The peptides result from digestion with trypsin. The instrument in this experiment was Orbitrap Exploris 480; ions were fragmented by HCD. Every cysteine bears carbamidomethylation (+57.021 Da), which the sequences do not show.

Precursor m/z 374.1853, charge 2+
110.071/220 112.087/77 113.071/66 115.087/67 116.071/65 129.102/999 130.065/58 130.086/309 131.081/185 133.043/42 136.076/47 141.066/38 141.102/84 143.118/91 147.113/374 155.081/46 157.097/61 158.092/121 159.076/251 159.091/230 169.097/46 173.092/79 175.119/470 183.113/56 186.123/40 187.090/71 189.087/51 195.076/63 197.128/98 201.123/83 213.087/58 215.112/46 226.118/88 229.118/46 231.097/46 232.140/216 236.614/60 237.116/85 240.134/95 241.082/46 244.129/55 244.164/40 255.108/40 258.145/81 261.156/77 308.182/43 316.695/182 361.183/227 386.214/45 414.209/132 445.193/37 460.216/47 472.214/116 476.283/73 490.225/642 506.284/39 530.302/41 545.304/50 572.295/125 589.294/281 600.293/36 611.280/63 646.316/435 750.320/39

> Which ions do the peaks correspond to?
175.119  y1
232.140  y2
361.183  y3
490.225  y4
589.294  y5
646.316  y6
159.076  b2
258.145  b3
158.092  y1-NH3
215.112  y2-NH3
472.214  y4-H2O
236.614  y4-H2O(2+)
141.066  b2-H2O
240.134  b3-H2O
131.081  a2
112.087  immonium R-NH3

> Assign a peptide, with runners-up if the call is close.
TGVEEGR
Est. probability: 99%
Also possible: nothing close

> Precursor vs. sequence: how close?
Computed m/z 374.1852, giving +0.2 ppm error.

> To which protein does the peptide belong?
Sodium/potassium-transporting ATPase subunit alpha-1 (ATP1A1, Q08DA1), residues 758 to 764; it is shared, with other genes numbering 4.